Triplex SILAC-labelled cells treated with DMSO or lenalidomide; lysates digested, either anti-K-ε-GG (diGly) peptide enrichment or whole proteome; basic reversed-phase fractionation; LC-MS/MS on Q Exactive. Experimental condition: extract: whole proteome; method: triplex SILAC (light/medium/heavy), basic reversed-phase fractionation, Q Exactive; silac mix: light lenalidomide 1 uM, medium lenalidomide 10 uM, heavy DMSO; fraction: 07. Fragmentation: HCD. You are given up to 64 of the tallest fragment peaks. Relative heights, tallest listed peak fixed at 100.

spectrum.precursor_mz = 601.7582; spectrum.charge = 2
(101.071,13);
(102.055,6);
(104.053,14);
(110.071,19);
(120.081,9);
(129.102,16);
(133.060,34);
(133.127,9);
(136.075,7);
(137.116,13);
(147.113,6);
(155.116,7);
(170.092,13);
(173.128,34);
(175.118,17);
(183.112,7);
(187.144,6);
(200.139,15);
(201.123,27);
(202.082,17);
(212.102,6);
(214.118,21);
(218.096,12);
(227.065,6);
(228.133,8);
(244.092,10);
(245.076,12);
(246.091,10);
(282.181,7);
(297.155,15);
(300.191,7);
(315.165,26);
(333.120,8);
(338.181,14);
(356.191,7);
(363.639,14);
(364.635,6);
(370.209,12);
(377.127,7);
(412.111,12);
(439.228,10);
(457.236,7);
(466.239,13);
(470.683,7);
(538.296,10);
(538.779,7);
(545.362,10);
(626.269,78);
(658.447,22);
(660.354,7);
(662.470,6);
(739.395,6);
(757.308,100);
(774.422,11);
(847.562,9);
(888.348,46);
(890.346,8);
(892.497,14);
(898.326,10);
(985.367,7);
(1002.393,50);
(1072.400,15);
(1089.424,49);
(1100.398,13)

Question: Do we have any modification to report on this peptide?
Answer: Yes. Modification list: carbamidomethylation on C6.

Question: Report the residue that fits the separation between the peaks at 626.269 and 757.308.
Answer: The peaks are 131.039 apart, matching methionine (M) with residue mass 131.040.

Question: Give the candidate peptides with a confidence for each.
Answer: LSNMMC(+57.02)QYR, 0.99

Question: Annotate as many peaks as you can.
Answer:
ion	m/z
y5	757.308
y4	626.269
y7	1002.393
y8	1089.424
y6	888.348
a2	173.128
b2	201.123
b3	315.165
y1	175.118
int(SN)	202.082
y8-17	1072.400
b3-18	297.155
y2	338.181
imm(M)	104.053
imm(Q)	101.071
y3	466.239
int(NM-28)	218.096
int(NM)	246.091
int(SNM)	333.120
imm(Y)	136.075
b2-18	183.112
int(NMM)	377.127
y7-17	985.367